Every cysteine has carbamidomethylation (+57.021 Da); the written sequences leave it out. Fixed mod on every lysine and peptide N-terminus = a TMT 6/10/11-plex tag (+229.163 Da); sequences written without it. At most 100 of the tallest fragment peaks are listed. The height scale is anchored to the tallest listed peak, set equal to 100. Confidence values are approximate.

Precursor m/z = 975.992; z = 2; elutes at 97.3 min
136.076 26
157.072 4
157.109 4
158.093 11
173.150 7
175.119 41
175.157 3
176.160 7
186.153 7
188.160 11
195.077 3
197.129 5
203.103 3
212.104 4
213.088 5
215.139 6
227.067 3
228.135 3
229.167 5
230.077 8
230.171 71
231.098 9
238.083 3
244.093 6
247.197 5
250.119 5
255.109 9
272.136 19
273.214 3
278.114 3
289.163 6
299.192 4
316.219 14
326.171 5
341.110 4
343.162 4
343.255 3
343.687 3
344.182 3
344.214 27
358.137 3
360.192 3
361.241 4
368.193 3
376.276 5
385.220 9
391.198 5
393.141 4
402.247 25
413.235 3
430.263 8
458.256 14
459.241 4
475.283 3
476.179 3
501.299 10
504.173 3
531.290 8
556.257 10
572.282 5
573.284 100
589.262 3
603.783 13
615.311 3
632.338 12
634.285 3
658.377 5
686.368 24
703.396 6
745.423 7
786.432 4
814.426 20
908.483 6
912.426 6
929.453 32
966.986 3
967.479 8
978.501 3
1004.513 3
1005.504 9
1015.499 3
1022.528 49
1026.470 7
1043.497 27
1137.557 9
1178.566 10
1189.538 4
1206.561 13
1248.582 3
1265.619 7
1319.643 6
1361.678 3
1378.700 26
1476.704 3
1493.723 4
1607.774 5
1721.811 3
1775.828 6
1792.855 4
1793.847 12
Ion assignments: y1 at 175.119, y2 at 289.163, y3 at 402.247, y4 at 531.290, y5 at 632.338, y6 at 745.423, y7 at 908.483, y8 at 1022.528, y9 at 1137.557, y10 at 1265.619, y11 at 1378.700, y12 at 1493.723, y13 at 1607.774, b1 at 344.214, b2 at 458.256, b3 at 573.284, b4 at 686.368, b5 at 814.426, b6 at 929.453, b7 at 1043.497, b8 at 1206.561, b9 at 1319.643, y1-H2O at 157.109, y1-NH3 at 158.093, y2-NH3 at 272.136, y3-NH3 at 385.220, y5-NH3 at 615.311, y8-H2O at 1004.513, y8-NH3 at 1005.504, y10-NH3 at 1248.582, y11-NH3 at 1361.678, y12-NH3 at 1476.704, b3-NH3 at 556.257, b6-NH3 at 912.426, b7-NH3 at 1026.470, b8-NH3 at 1189.538, a1 at 316.219, a2 at 430.263, a4 at 658.377, a5 at 786.432, a7 at 1015.499, a8 at 1178.566, parent-H2O²⁺ at 966.986, parent-NH3²⁺ at 967.479, int LT-H2O at 197.129, int TE-CO at 203.103, int TE-H2O at 213.088, int LT at 215.139, int LN at 228.135, int ND at 230.077, int TE at 231.098, int QD at 244.093, int NY-CO at 250.119, int NY at 278.114, int LTE-H2O at 326.171, int NDL at 343.162, int LTE at 344.182, int QDN at 358.137, int NYL at 391.198, int DNY at 393.141, imm Y at 136.076, whole tag at 230.171
Candidate: NNDLQDNYLTELNR (prob. 99%)
PTMs: only the fixed ones | Formula: C79[13C]4H132N23[15N]O30 | Explained intensity: 81% | Bond coverage: 13 of 13 | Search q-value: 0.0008 | Protein match: Leucine zipper protein 1 (Luzp1, Q8R4U7) | Organism: Mus musculus | Measured neutral mass: 1949.969 Da | Order taken from the database: none

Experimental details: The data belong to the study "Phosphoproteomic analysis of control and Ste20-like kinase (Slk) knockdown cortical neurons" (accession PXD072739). The specimen is from Mus musculus. Experimental condition: material: cultured cortical neurons; time: 14-15 days in vitro; medium: Basal Medium Eagle with B-27, FBS, glucose, L-glutamine; extract: phosphopeptide enrichment; mixed conditions: control vector (channels 126-128C) and Slk knockdown shRNA (channels 129N-131). The protease here was trypsin. Mass spectrometer: Q Exactive. Fragmentation method: HCD.